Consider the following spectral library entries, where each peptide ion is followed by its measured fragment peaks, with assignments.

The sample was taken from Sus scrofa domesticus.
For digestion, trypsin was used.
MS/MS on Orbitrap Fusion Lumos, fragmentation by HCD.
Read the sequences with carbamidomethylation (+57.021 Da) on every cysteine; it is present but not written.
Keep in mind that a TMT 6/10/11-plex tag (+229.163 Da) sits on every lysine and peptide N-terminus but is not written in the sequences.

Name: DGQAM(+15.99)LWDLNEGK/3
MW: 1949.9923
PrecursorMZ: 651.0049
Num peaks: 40
110.0713 125
120.0807 127
136.0756 159
159.0916 331 imm. W
175.1188 143
201.1232 89
230.1700 999 tag ion
248.1806 89
285.0868 93
315.2593 120
343.2544 189
345.1972 169 b1
376.2760 585 y1
400.2764 89
433.2975 432 y2
471.3133 139
489.3601 298
499.3447 165
530.2776 291 b3
562.3398 199 y3
572.3609 96
573.3201 114 a4
588.4285 137
600.3557 317
601.3144 643 b4
676.3829 253 y4
684.3514 270 b5-64
701.5121 121
713.4395 272
748.3498 431 b5
789.4667 125 y5
797.4351 118 b6-64
812.5075 265
830.5551 104
861.4332 192 b6
904.4933 130 y6
925.5918 117
958.6125 135
1142.7347 198
1143.7316 227
Confidence: almost certain

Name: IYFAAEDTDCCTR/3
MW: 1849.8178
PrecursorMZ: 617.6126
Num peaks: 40
110.0711 153
120.0806 134 imm. F
124.0867 180
136.0754 114 imm. Y
173.0917 63
174.1022 63
175.1185 256 y1
176.1592 69
181.5914 72
188.1591 63
201.0654 74
230.1697 999 tag ion
230.1766 64
248.1802 88
276.1661 72 y2
315.2587 169 a1
343.2538 360 b1
376.2754 709
393.2330 160
405.7191 105
436.1966 88 y3
442.2471 187
447.3126 358
470.7575 225
473.3295 72
506.3171 535 b2
596.2269 307 y4
599.2926 100
599.4075 91
600.3909 150
603.3690 70
625.3902 162 a3
653.3849 565 b3
711.2537 147 y5
724.4218 378 b4
732.4122 198
795.4586 118 b5
812.3008 134 y6
818.4091 145
927.3276 158 y7
Confidence: almost certain

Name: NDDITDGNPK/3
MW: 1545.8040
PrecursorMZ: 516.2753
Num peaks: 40
110.0713 33
141.1021 36
159.0915 56
169.0970 49
175.1188 100
189.0867 28 int TD-28
217.0817 44 int TD
230.1699 355 tag ion
237.1677 155 y2(2+)
272.1714 90
277.1627 198
301.2071 29
344.2131 50 b1
348.7495 61
362.7469 81
363.1982 52
376.2757 372 y1
459.2401 177 b2
462.2665 73
473.3285 619 y2
502.2820 53
513.3002 31
513.8015 79
533.3035 63
570.8137 57
571.3148 134
574.2667 999 b3
630.3560 80
631.3589 87
637.8333 37
638.3334 40
644.3922 30 y4
659.3556 31 a4
687.3503 151 b4
695.3917 39
696.3946 50
770.3868 37 b5-18
788.3989 33 b5
903.4240 68 b6
960.4455 45 b7
Confidence: almost certain

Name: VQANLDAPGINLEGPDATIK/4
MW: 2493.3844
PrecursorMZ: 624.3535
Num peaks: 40
155.0814 256 int PG
187.1440 69
200.1393 144 int NL-28
213.0869 142 int PD
228.1341 172 int NL
230.1700 393 tag ion
240.1705 103
268.1654 137 int PGI
270.1083 150 int GPD
284.1241 86 int DAP
285.1556 74 int GIN
301.2438 92 a1
329.2387 250 b1
337.1870 100
340.2390 128
357.1769 79 int NLE
365.1821 136
376.2761 999 y1
378.2346 80
382.2086 348 int PGIN
457.2976 538 b2
467.2977 123
489.3604 579 y2
495.2927 141 int PGINL
500.3397 73 a3
527.3762 68
528.3349 331 b3
590.4080 412 y3
610.4131 68
614.3826 83 a4
642.3776 811 b4
661.4448 229 y4
755.4611 125 b5
776.4722 103 y5
853.4620 85 b6-17
870.4880 813 b6
873.5246 83 y6
930.5455 200 y7
941.5250 356 b7
1095.5991 72 b9
Confidence: almost certain

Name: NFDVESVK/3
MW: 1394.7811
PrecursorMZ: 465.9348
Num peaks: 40
110.0711 57
120.0806 90 imm. F
136.0755 97
158.0921 20
159.0914 20
159.1125 63 int SV-28
175.1187 72
176.1593 20
186.1122 18
187.1074 18 int SV
188.1593 32
230.1698 299 tag ion
248.1803 36
265.1179 20
293.1129 19
315.2590 24
316.2178 39 a1
331.2541 22
343.2540 33
344.2130 207 b1
376.2756 567 y1
425.2139 27
463.2867 86 a2
475.3442 127 y2
491.2816 147 b2
508.3080 18
529.3184 19
534.3237 55
554.2573 23
562.3762 212 y3
589.2820 26 b3-17
605.3059 39
606.3083 999 b3
673.4085 47 y4-18
677.3821 37 a4
691.4180 49 y4
705.3766 103 b4
717.3193 25
834.4188 44 b5
903.4395 28 b6-18
Confidence: almost certain